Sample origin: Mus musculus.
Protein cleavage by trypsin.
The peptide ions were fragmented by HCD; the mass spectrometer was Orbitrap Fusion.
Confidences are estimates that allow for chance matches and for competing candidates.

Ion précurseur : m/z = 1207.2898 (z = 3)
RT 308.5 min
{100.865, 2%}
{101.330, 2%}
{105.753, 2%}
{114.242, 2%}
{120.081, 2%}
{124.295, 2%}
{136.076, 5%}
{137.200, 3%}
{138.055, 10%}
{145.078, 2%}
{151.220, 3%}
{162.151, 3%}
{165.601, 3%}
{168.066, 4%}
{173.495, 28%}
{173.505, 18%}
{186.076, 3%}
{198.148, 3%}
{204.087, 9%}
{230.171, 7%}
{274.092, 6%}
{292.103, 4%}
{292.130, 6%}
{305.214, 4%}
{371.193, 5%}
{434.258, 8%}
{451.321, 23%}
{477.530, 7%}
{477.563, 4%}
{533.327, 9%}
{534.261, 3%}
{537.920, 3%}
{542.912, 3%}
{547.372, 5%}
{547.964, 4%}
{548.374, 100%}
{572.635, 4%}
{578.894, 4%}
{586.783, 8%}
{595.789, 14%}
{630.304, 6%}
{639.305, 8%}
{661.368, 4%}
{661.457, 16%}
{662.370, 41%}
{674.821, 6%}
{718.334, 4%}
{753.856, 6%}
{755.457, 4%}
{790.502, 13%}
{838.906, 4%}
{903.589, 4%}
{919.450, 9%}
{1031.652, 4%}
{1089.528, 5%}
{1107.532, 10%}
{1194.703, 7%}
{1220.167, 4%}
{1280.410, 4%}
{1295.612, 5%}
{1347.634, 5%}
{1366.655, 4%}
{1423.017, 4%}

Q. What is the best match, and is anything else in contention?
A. (tmtpro)-EVEPC(cam)STTSASAADLSSLTDVYQLELPK(tmtpro) (prob. 0.99)

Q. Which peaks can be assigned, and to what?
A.
mz,ion
136.076,imm. Y
292.130,int YQ
305.214,intact tag
371.193,int QLE
434.258,b1
451.321,y1
533.327,b2
534.261,int YQLE
548.374,y2
661.457,y3
662.370,b3
790.502,y4
903.589,y5
919.450,b5
1031.652,y6
1089.528,b7-H2O
1107.532,b7
1194.703,y7
1295.612,b9
1366.655,b10

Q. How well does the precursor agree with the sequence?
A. The calculated m/z comes out at 1207.2897, for an error of +0.1 ppm.